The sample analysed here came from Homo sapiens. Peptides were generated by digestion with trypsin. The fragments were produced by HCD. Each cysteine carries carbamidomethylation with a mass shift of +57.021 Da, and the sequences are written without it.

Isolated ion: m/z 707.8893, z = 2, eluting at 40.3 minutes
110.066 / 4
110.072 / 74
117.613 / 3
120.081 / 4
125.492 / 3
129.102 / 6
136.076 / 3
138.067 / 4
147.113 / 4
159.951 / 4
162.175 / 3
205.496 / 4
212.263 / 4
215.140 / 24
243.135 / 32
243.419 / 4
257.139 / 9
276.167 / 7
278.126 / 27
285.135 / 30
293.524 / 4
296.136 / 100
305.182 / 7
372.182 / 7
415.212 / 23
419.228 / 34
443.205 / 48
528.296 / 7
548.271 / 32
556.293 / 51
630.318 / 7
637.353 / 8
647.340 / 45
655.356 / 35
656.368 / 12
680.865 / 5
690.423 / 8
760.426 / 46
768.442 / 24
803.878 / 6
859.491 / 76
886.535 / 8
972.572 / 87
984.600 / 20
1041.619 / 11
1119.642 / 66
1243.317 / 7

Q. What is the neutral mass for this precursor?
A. It is 1413.764 Da, since (m/z − 1.00728) × 2 gives that value.

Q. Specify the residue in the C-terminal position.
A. That is lysine (K).

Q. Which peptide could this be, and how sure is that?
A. TGHFLVLVENGTK (0.99)

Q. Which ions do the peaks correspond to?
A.
H immonium: 110.072
F immonium: 120.081
y1-18: 129.102
y1: 147.113
int(HF-28): 257.139
b3-18: 278.126
int(HF): 285.135
b3: 296.136
y3: 305.182
a4: 415.212
y4: 419.228
b4: 443.205
a5: 528.296
y5: 548.271
b5: 556.293
y6-17: 630.318
b6-18: 637.353
y6: 647.340
b6: 655.356
y7: 760.426
b7: 768.442
y8: 859.491
y9: 972.572
y10: 1119.642

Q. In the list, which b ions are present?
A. b3, b4, b5, b6 and b7.

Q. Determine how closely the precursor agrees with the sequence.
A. The calculated m/z comes out at 707.8881, for an error of +1.7 ppm.